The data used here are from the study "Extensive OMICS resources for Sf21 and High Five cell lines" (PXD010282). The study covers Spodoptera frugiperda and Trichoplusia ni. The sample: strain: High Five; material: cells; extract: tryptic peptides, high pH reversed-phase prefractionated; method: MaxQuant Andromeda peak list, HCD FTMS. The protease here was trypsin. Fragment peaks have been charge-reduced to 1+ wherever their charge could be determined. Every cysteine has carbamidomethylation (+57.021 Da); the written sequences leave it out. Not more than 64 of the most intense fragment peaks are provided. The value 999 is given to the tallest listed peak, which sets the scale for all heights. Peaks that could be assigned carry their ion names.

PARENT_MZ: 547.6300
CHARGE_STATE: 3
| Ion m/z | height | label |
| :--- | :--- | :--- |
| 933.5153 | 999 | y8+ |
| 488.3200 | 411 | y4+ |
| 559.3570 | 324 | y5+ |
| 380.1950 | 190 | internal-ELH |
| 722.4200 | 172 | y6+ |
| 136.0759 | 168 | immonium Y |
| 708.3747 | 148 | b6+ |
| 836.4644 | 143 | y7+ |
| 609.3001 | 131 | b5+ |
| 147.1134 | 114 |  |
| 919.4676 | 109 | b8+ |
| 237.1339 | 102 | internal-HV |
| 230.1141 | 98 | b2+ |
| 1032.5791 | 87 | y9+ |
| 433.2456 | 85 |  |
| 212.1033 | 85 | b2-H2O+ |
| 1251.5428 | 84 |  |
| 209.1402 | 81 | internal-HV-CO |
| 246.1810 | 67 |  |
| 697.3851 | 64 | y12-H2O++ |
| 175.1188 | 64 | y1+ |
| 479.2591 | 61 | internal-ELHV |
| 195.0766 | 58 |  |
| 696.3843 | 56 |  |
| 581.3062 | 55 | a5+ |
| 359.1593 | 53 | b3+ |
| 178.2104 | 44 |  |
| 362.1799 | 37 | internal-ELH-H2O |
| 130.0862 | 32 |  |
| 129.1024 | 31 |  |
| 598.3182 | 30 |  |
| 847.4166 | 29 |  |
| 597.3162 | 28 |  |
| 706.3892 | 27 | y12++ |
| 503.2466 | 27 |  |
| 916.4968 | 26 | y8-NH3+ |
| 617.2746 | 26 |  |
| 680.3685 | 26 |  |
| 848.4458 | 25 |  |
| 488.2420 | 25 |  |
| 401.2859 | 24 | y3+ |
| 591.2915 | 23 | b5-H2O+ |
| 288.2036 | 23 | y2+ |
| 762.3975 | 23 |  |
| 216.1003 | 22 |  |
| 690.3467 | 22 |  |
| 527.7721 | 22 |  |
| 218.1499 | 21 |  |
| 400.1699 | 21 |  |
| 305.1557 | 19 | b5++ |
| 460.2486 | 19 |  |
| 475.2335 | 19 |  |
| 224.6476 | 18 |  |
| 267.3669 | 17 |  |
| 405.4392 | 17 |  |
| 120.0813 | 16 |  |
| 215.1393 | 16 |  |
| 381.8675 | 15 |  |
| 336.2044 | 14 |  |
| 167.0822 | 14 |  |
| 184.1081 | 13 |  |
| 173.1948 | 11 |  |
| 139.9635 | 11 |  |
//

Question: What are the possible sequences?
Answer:
- TQELHVPNYASILR (confidence 0.99)